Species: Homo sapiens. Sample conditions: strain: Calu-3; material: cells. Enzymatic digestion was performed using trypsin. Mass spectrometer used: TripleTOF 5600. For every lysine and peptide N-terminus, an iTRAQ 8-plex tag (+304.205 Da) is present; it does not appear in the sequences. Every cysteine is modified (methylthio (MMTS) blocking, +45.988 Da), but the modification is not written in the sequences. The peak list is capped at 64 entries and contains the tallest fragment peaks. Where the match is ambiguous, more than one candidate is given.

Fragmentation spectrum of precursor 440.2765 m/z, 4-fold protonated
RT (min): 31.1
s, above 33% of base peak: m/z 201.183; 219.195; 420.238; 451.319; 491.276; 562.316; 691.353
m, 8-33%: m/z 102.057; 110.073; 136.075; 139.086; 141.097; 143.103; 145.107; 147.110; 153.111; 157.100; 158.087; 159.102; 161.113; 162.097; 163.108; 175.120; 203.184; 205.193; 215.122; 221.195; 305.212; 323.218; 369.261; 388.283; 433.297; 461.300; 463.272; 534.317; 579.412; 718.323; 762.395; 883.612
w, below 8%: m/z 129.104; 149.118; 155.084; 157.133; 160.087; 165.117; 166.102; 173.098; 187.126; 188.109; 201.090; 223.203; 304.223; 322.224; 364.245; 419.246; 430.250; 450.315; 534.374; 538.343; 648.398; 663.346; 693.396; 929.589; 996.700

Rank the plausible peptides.
DAAEAIKK
Conf.: high

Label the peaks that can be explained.
ion	m/z
intact tag	305.212
b1	420.238
y1	451.319
b2	491.276
a3	534.317
y4^2	534.374
b3	562.316
b4	691.353
b5	762.395
y2	883.612
y3	996.700

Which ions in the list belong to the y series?
y1, y2, y3 and y4.

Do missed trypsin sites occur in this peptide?
The chain stayed uncut after K7, which makes 1.

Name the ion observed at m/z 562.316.
The peak at m/z 562.316 belongs to b3, i.e. the first 3 residues (DAA), charge 1+.

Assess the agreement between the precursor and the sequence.
With a calculated m/z of 440.2777, the error comes to -2.6 ppm.